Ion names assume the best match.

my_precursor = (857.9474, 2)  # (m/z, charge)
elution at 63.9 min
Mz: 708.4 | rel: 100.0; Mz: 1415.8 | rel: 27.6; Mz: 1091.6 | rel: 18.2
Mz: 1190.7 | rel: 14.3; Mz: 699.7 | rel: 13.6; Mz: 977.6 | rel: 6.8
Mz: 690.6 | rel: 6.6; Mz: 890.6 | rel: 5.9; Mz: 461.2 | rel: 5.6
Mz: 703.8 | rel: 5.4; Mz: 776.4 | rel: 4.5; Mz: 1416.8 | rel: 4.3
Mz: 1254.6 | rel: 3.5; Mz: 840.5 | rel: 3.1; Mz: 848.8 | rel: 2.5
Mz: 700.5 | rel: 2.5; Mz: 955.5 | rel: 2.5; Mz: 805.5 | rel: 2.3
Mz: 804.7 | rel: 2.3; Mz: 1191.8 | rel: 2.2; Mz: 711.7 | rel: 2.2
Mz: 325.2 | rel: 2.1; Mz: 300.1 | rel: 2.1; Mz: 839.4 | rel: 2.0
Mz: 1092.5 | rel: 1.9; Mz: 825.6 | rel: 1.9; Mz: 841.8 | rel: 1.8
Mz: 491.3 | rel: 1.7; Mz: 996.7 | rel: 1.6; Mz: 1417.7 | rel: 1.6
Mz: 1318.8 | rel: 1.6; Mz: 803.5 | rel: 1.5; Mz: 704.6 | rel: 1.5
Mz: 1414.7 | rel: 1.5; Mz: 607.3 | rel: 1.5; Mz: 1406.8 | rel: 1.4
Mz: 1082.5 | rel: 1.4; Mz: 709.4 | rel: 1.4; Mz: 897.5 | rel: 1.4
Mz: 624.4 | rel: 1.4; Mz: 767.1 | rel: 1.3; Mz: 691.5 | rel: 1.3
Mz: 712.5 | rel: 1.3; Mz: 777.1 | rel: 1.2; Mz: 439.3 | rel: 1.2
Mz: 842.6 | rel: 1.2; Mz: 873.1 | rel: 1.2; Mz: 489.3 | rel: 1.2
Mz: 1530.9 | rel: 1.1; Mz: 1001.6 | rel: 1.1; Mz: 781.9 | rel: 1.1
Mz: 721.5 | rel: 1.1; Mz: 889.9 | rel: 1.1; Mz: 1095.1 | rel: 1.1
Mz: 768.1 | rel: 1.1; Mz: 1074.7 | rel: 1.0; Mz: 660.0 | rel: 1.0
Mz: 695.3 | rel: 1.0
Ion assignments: 300.1 b2, 461.2 y3, 690.6 y5, 691.5 y5 isotope, 699.7 y12-H2O^2+, 708.4 y12^2+, 776.4 y13^2+, 890.6 y7, 977.6 y8, 1091.6 y9, 1092.5 y9 isotope, 1190.7 y10, 1191.8 y10 isotope, 1254.6 b11, 1415.8 y12, 1416.8 y12 isotope
Proposed peptides:
- YK[Label:13C(6)15N(2)]PQVNSSINDYIR[Label:13C(6)15N(4)] [high, 99%]
PTMs: a heavy SILAC label on K2 and a heavy SILAC label on R14 | Calculated monoisotopic mass: 1713.8805 Da | Backbone bonds with an ion: 8 of 13 | Precursor neutral mass: 1713.880 Da | Residues whose order the peaks leave open: P3-Q4, S8-I9, N10-D11, Y12-R14

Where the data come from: Taxon: Staphylococcus aureus subsp. aureus str. Newman. Digestion: trypsin. Frag. method: CID. Fragment tolerance: 0.5 m/z.